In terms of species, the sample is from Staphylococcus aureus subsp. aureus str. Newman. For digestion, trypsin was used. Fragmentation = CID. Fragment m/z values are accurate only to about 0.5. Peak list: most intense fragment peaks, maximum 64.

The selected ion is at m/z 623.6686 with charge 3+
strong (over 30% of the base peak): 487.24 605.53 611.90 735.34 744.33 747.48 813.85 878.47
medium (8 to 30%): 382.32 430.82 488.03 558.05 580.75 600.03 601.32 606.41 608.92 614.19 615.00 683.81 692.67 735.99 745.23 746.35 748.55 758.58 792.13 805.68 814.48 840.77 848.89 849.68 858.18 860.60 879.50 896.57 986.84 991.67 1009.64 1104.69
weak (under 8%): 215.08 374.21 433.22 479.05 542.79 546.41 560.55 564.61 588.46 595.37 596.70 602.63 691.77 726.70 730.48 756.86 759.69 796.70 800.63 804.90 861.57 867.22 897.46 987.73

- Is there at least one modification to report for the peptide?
  Yes, the following: a heavy SILAC label on R6, a heavy SILAC label on K11 and a heavy SILAC label on K15.

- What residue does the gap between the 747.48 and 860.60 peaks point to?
  Observed 113.12, residue mass 113.08, matched to leucine or isoleucine (L/I).

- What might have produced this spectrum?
  ELNEER[+10.0083]DILNK[+8.0142]DLNK[+8.0142] (99%)

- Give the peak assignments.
  813.85 (y13^2), 487.24 (y8^2), 747.48 (y6), 735.34 (b12-H2O^2), 878.47 (b7-H2O), 744.33 (b12^2), 692.67 (y11^2), 858.18 (b14^2), 896.57 (b7), 580.75 (y14^3), 382.32 (y3), 860.60 (y7), 792.13 (b13-H2O^2), 879.50 (b7-H2O iso1), 430.82 (y7^2), 1104.69 (b9-H2O), 1009.64 (b8), 748.55 (y6 iso1), 215.08 (a2), 861.57 (y7 iso1), 897.46 (b7 iso1), 374.21 (y6^2), 756.86 (y12^2), 730.48 (y6-NH3)